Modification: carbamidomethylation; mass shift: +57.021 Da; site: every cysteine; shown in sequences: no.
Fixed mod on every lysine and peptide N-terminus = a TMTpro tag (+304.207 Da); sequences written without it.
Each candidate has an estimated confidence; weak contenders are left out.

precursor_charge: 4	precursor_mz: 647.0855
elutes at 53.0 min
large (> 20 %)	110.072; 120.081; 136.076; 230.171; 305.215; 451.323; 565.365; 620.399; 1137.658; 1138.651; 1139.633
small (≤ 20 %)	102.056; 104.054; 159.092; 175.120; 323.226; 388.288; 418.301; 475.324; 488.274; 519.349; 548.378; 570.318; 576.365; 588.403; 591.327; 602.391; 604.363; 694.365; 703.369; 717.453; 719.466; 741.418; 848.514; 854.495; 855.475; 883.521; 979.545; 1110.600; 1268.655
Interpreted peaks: 136.076 is Y immonium; 110.072 is H immonium; 451.323 is y1; 305.215 is tag ion; 565.365 is y2; 620.399 is b3; 848.514 is b5; 104.054 is M immonium; 418.301 is b1; 602.391 is b3-H2O; 519.349 is b2; 719.466 is b4; 102.056 is E immonium; 1110.600 is b7; 703.369 is b10²⁺; 979.545 is b6; 694.365 is b10-H2O²⁺; 1268.655 is b9
Ranked matches:
1) LTTVEMMASHMYASYNK, 99%
Chemical formula: C101[13C]14H183N23[15N]4O33S3
Monoisotopic mass: 2584.2985 Da
Error: +5.6 ppm
Explained intensity: 54%
Bond coverage: 11 of 16
Protein's organism: Mus musculus

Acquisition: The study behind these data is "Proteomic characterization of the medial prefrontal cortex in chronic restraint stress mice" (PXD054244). organism=Mus musculus. Sample conditions: material: medial prefrontal cortex. The peptides come from proteins digested with trypsin. The instrument was Orbitrap Fusion Lumos.